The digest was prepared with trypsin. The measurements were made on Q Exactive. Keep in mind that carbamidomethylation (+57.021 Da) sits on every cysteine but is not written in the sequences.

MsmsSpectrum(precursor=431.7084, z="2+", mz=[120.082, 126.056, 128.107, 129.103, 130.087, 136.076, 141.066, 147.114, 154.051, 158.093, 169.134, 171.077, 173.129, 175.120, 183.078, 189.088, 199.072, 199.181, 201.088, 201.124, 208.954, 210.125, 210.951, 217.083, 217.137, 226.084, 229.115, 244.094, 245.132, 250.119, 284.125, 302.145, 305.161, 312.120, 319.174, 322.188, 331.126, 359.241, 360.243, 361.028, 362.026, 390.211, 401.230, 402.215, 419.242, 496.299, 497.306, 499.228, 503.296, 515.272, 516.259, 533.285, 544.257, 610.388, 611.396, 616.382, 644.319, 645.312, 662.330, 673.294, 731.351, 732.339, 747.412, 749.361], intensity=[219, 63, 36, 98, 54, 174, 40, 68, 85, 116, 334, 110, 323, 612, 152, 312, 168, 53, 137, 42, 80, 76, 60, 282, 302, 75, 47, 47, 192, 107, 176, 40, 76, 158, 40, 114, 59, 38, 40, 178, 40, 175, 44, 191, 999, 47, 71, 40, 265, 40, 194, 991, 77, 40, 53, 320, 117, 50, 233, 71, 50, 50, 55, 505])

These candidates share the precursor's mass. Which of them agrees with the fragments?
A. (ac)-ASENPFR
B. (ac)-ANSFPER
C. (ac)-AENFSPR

Option A, (ac)-ASENPFR. Matched fragment ions of the b and y series: 7 for A, 2 for B and 2 for C.

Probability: 99%
Matched peaks: y1 at 175.120; y2 at 322.188; y3 at 419.242; y4 at 533.285; y5 at 662.330; y6 at 749.361; b2 at 201.088; y1-NH3 at 158.093; y2-NH3 at 305.161; y3-H2O at 401.230; y3-NH3 at 402.215; y4-H2O at 515.272; y4-NH3 at 516.259; y5-H2O at 644.319; y6-H2O at 731.351; y6-NH3 at 732.339; b2-H2O at 183.078; b3-H2O at 312.120; int SE-CO at 189.088; int SE-H2O at 199.072; int SE at 217.083; int EN-H2O at 226.084; int EN at 244.094; int PF at 245.132; int SEN at 331.126; immonium F at 120.082